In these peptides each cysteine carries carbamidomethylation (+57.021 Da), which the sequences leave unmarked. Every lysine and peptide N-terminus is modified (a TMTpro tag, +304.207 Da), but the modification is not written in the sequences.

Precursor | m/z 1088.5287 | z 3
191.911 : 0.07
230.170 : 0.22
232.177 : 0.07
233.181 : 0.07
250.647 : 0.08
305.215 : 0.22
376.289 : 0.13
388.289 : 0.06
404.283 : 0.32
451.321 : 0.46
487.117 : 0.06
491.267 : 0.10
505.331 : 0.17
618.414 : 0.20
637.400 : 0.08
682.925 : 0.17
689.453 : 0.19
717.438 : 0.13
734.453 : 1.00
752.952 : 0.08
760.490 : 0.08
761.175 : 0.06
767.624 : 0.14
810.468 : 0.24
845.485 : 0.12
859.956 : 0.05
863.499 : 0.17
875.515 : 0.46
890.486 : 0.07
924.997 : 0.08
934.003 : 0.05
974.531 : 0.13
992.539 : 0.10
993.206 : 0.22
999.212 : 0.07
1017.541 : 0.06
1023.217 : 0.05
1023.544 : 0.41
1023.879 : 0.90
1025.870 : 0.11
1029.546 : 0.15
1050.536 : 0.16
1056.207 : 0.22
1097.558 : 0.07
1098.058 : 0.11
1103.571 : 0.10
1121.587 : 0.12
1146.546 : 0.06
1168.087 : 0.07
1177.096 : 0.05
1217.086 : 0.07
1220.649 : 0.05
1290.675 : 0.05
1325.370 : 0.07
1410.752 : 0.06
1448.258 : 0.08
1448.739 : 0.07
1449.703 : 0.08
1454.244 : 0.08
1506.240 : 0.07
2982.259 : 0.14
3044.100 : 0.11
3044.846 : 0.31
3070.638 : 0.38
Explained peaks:
- y1+ +K, 451.321
- y2+ +W, 637.400
- y3+ +P, 734.453
- y4+ +E, 863.499
- y5+ +E, 992.539
- y6+ +E, 1121.587
- y7+ +V, 1220.649
- b1+ +V, 404.283
- b2+ +T, 505.331
- b3+ +L, 618.414
- b4+ +A, 689.453
- b5+ +A, 760.490
- y4-H2O+, 845.485
- y5-H2O+, 974.531
- y6-H2O+, 1103.571
- y9-H3PO4+, 1449.703
- y14-H3PO4++, 1146.546
- a1+, 376.289
- cleaved tag, 305.215
Possible sequences:
1. VTLAANGKS[+79.9663]ADCS[+79.9663]VEEEPWK - 99%
PTMs: phosphorylation on S9 and phosphorylation on S13
Elemental formula: C117[13C]21H224N28[15N]6O49P2S
Error: -4.9 ppm
Matched intensity: 37%
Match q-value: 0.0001
Protein: Excitatory amino acid transporter 2 (Slc1a2, P43006)
Organism: Mus musculus
Precursor neutral mass: 3262.564 Da
Stretches of unproven order: N6-S13

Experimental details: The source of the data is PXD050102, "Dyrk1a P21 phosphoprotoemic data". The analysed material came from Mus musculus. Recorded for this sample: material: whole brain; time: postnatal day 21; extract: phosphopeptide immunoaffinity enrichment. Proteolysis: trypsin. MS/MS on Orbitrap Fusion, fragmentation by HCD.